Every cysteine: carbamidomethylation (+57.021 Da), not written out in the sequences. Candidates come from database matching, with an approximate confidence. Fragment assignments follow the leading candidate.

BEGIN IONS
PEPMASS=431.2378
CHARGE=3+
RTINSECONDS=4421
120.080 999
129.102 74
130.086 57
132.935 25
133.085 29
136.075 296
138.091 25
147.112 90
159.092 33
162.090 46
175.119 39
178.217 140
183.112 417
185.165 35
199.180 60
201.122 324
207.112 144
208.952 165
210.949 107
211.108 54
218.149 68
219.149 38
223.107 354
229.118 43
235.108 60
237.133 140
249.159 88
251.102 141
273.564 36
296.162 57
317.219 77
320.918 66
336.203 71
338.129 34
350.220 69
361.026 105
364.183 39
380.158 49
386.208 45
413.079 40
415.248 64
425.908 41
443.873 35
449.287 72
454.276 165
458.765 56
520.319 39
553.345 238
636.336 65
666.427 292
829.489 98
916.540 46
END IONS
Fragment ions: 147.112 -> y(1), 218.149 -> y(2), 317.219 -> y(3), 454.276 -> y(4), 553.345 -> y(5), 666.427 -> y(6), 829.489 -> y(7), 415.248 -> y(7)^2, 458.765 -> y(8)^2, 229.118 -> b(2), 129.102 -> y(1)-H2O, 130.086 -> y(1)-NH3, 211.108 -> b(2)-H2O, 201.122 -> a(2), 207.112 -> FS-CO internal, 223.107 -> SY-CO internal, 235.108 -> FS internal, 237.133 -> VH internal, 251.102 -> SY internal, 336.203 -> VHV internal, 350.220 -> LVH internal, 364.183 -> SYL internal, 449.287 -> LVHV internal, 120.080 -> immonium F, 136.075 -> immonium Y
Best match: EVFSYLVHVAK, confident
Mods: none | Chemical formula: C62H94N14O16 | Mass error: -4.4 ppm | Explained intensity: 68% | Backbone bonds with an ion: 9 of 10 | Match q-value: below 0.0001 | Taxon: Homo sapiens | Order not shown by the fragments: E1-V2

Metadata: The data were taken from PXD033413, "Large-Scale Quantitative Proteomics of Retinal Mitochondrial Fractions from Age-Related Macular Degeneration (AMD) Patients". Organism: Homo sapiens. Experimental condition: material: retinal pigment epithelium, organelle-enriched fraction; clinical group: early AMD (Minnesota Grading System stage 2). The proteins were cleaved with trypsin. Instrument used: Orbitrap Fusion Lumos.